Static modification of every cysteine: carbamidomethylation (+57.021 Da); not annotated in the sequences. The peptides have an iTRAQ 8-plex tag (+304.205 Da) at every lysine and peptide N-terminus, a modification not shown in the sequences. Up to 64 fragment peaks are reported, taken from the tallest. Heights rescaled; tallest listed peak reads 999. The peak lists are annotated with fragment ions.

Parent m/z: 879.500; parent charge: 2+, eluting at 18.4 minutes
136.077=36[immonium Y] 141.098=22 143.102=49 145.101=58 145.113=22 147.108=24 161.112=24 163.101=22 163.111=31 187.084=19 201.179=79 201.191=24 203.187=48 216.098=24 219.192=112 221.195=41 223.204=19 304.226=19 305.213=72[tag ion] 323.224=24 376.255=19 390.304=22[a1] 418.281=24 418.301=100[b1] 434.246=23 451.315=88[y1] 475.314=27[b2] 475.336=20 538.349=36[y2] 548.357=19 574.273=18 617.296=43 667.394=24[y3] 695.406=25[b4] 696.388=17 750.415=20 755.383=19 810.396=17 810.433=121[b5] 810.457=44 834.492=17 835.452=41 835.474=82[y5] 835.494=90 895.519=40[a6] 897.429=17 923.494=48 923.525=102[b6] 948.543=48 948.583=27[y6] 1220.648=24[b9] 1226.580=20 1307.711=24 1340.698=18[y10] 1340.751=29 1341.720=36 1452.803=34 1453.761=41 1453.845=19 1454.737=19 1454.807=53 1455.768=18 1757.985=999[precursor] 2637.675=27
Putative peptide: LGGYDIPAESK
Confidence: firm
Next best: nothing close
Modified residues: only the fixed ones | Calculated mass: 1756.9821 Da | Share of listed intensity explained: 55% | Observed mass: 1756.985 Da | Order not fixed by the main ion series: G3-Y4, P7-A8

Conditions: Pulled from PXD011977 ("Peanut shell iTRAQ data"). The material is from Arachis hypogaea. Sample details: run type: fraction series; material: shell; extract: high-pH reversed-phase peptide fraction; itraq channels: mixed treatment conditions. enzyme=trypsin. Data acquired on TripleTOF 5600.